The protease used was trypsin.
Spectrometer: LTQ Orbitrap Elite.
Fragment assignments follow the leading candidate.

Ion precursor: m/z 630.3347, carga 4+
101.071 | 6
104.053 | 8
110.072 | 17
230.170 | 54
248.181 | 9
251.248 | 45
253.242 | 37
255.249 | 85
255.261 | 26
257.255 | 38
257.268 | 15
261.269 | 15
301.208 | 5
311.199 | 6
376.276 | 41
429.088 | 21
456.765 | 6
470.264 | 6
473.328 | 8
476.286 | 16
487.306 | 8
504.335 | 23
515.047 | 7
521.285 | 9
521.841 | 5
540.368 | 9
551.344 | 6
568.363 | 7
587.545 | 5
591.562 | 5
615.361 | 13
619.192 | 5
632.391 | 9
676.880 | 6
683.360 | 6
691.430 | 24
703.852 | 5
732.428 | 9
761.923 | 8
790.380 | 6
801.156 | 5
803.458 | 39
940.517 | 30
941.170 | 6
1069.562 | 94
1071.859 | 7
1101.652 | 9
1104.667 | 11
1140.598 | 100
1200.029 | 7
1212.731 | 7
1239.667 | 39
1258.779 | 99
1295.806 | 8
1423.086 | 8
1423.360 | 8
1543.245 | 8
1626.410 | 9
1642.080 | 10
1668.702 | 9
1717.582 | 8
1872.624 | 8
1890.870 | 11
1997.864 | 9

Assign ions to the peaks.
Q immonium at 101.071 | M immonium at 104.053 | H immonium at 110.072 | cleaved tag at 230.170 | y1 at 376.276 | y2-NH3 at 487.306 | y2 at 504.335 | y3-NH3 at 615.361 | y3 at 632.391 | b10++ at 676.880 | b4 at 732.428 | b5 at 803.458 | b6 at 940.517 | b7 at 1069.562 | b8 at 1140.598 | b9 at 1239.667

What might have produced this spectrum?
[+229.1629]-LFNQAHEAVLNSSDMQQK[+229.1629]
Confidence in the match: high, 99%

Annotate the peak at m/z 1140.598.
The signal at m/z 1140.598 is annotated b8: the first 8 residues (LFNQAHEA), charge 1+.